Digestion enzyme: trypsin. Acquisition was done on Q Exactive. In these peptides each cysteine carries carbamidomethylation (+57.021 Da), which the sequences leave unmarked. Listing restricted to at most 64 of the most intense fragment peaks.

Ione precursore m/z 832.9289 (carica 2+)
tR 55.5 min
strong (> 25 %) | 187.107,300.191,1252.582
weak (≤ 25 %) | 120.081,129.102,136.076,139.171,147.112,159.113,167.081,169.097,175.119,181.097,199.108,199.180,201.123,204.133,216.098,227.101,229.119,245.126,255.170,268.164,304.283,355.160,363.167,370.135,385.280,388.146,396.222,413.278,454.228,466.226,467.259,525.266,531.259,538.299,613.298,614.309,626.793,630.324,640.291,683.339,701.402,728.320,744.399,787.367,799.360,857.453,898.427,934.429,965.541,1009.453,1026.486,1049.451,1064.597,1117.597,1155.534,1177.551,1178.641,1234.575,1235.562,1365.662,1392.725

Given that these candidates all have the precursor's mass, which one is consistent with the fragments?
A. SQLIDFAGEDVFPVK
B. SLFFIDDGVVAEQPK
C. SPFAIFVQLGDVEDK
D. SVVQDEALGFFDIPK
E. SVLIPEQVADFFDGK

E
Ion types: b and y; matched: 2 for A, 2 for B, 1 for C, 2 for D and 16 for E.

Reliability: confident, 99%
Identified fragments: 120.081 [imm(F)]; 129.102 [y1-H2O]; 147.112 [y1]; 159.113 [a2]; 169.097 [b2-H2O]; 187.107 [b2]; 199.108 [internal-PE-CO]; 204.133 [y2]; 227.101 [internal-PE]; 300.191 [b3]; 355.160 [internal-PEQ]; 385.280 [a4]; 413.278 [b4]; 454.228 [internal-PEQV]; 466.226 [y4]; 525.266 [internal-PEQVA]; 613.298 [y5]; 626.793 [y11^2+]; 640.291 [internal-PEQVAD]; 683.339 [y12^2+]; 728.320 [y6]; 799.360 [y7]; 898.427 [y8]; 1009.453 [y9-NH3]; 1026.486 [y9]; 1155.534 [y10]; 1234.575 [y11-H2O]; 1235.562 [y11-NH3]; 1252.582 [y11]; 1365.662 [y12]